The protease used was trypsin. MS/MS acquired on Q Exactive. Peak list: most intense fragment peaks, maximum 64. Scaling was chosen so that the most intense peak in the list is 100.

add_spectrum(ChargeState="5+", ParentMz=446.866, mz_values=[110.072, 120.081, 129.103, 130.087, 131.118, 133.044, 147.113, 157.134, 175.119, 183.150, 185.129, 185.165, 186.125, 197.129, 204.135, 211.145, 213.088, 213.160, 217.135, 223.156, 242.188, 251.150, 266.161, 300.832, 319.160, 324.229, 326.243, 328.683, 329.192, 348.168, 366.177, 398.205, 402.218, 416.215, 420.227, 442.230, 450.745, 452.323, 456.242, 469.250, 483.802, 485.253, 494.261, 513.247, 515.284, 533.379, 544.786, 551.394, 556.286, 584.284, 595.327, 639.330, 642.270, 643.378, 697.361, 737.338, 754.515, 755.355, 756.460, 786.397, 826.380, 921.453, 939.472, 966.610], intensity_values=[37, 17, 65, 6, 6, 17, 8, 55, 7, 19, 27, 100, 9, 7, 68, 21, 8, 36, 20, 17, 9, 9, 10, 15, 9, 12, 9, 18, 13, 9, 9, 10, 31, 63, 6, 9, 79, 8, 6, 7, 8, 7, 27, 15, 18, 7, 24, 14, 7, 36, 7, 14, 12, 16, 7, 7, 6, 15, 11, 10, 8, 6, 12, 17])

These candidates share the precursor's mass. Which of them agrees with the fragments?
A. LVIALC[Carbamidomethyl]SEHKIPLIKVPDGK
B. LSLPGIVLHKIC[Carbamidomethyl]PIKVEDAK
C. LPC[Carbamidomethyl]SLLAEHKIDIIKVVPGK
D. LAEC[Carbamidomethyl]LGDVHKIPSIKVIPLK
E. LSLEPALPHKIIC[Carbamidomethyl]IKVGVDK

A, namely LVIALC[Carbamidomethyl]SEHKIPLIKVPDGK. The matched b and y ions number 11 for A, 1 for B, 3 for C, 2 for D and 1 for E.

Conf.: 99%
Annotated peaks:
ion	m/z
imm H	110.072
y1-H2O	129.103
y1-NH3	130.087
imm C(cam)	133.044
y1	147.113
a2	185.165
y2-H2O	186.125
y2	204.135
b2	213.160
y3	319.160
IPL internal	324.229
b3	326.243
y4-H2O	398.205
y4	416.215
KIPL internal	452.323
y9++	483.802
y5	515.284
PLIKV internal	551.394
y6	643.378
y7	756.460
y9	966.610